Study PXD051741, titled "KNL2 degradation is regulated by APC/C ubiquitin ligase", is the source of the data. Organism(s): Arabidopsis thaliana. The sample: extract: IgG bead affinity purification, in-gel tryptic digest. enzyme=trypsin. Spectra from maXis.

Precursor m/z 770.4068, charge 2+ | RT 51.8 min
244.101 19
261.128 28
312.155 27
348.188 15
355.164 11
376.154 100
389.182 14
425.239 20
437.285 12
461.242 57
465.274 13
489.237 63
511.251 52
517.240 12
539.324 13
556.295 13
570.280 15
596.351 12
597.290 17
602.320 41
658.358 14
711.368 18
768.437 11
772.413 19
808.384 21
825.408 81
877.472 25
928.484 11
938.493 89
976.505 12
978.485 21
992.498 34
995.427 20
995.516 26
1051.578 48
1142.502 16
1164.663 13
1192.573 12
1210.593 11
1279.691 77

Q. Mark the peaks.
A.
y3	348.188
y4	511.251
y6	711.368
y7	825.408
y8	938.493
y9	1051.578
y10	1164.663
y11	1279.691
b2	261.128
b3	376.154
b4	489.237
b5	602.320
y7-NH3	808.384
y8-NH3^2	461.242
b3-CH4SO	312.155
b4-CH4SO	425.239

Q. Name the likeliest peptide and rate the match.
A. LM(ox)DIIINSLYSNK - 99%

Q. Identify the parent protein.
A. Endoplasmin homolog (HSP90-7, Q9STX5), residues 88 to 100 (shared; other genes: 3).

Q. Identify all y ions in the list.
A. y3, y4, y6, y7, y8, y9, y10 and y11.

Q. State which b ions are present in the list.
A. b2, b3, b4 and b5.